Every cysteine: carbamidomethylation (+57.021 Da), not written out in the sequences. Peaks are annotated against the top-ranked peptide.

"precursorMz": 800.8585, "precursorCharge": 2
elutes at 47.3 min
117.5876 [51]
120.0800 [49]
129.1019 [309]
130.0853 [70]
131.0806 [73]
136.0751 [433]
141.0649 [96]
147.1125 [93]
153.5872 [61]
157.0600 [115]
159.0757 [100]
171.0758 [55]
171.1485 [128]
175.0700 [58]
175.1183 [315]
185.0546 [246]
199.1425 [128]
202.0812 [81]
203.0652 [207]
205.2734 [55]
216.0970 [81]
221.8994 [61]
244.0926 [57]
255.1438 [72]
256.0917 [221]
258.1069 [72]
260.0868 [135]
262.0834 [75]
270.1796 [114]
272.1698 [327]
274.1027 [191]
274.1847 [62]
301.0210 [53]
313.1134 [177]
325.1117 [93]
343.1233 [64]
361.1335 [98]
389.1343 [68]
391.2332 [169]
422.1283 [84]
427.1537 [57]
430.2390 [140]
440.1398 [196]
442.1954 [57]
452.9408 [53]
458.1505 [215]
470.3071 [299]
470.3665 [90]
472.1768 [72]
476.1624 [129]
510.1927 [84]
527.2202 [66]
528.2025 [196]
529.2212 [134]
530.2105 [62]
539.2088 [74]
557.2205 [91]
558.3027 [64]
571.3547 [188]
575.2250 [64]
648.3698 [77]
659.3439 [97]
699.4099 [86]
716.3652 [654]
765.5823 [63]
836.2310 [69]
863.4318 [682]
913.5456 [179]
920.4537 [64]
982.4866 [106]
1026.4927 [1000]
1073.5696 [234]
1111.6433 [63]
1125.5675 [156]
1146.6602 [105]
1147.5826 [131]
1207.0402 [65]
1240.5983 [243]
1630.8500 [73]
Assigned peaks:
m/z 175.1183: y1
m/z 272.1698: y2
m/z 430.2390: y4
m/z 558.3027: y5
m/z 659.3439: y6
m/z 716.3652: y7
m/z 863.4318: y8
m/z 1026.4927: y9
m/z 1125.5675: y10
m/z 1240.5983: y11
m/z 203.0652: b2
m/z 260.0868: b3
m/z 361.1335: b4
m/z 476.1624: b5
m/z 575.2250: b6
m/z 255.1438: y2-NH3
m/z 185.0546: b2-H2O
m/z 343.1233: b4-H2O
m/z 458.1505: b5-H2O
m/z 557.2205: b6-H2O
m/z 175.0700: a2
m/z 131.0806: internal-GT-CO
m/z 141.0649: internal-GT-H2O
m/z 159.0757: internal-GT
m/z 256.0917: internal-DGT-H2O
m/z 274.1027: internal-DGT
m/z 120.0800: imm(F)
m/z 136.0751: imm(Y)
Suggested sequence: SDGTDVYFGTQGTPR
Estimated probability: 99%
Chemical formula: C68H101N19O26 | Monoisotopic mass: 1599.7165 Da | Error: -8.8 ppm | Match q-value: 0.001 | Source protein: Cytochrome ubiquinol oxidase subunit I (NITMOv2_3650, A0A0K2GHF2) | Protein's organism: Nitrospira moscoviensis | Neutral mass: 1599.702 Da | Specificity: one end was not made by the enzyme

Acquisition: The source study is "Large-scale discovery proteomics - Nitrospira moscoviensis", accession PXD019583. Organism of origin: Nitrospira moscoviensis. Proteins were proteolysed with trypsin. Measured on Q Exactive.